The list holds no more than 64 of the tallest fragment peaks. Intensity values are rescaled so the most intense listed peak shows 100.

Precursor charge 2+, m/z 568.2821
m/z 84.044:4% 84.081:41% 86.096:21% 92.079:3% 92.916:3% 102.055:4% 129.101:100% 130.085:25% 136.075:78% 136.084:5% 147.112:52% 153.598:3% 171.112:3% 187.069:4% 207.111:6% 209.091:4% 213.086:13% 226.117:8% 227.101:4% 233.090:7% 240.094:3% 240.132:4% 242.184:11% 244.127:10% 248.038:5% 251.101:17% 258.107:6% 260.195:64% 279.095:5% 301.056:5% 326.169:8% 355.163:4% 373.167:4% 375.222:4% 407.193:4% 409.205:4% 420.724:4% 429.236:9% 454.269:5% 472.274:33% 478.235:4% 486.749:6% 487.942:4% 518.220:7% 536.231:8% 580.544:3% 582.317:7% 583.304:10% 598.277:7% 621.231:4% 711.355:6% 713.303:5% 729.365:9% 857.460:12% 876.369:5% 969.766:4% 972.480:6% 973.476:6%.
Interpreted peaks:
mz,ion
147.112,y1
260.195,y2
375.222,y3
472.274,y4
729.365,y6
857.460,y7
429.236,y7++
972.480,y8
486.749,y8++
279.095,b2
407.193,b3
536.231,b4
876.369,b7
129.101,y1-H2O
130.085,y1-NH3
242.184,y2-H2O
454.269,y4-H2O
582.317,y5-H2O
583.304,y5-NH3
711.355,y6-H2O
420.724,y7-NH3++
478.235,y8-NH3++
518.220,b4-H2O
251.101,a2
213.086,internal-PD
226.117,internal-QP
240.094,internal-EQ-H2O
244.127,internal-DK
258.107,internal-EQ
326.169,internal-PDL
373.167,internal-DKE
84.044,immonium E-H2O
84.081,immonium K-NH3
86.096,immonium L/I
102.055,immonium E
136.075,immonium Y
973.476,y8 iso1
Best match: YDKEQPDLK
Match probability: 99%
PTMs: none | Elemental formula: C50H78N12O18 | Backbone bonds with an ion: 8 of 8 | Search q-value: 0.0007 | Protein: Plastocyanin-like domain-containing protein (NITMOv2_3660, A0A0K2GHG0) | Protein positions: 1194-1202 | Peptide ends: one end was not made by the enzyme | Order taken from the database: none

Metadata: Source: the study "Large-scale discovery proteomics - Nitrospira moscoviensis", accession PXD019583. The sample derives from Nitrospira moscoviensis. Recorded for this sample: run type: fraction series; strain: M-1; genome: NZ_CP011801.1; material: cells; medium: NOB mineral salts medium with nitrite; setting: membrane bioreactor, steady state; extract: soluble protein fraction, high pH reversed-phase fractionated; fraction: high pH fraction 1. Digestion enzyme: trypsin. The mass spectrometer used for acquisition was Q Exactive.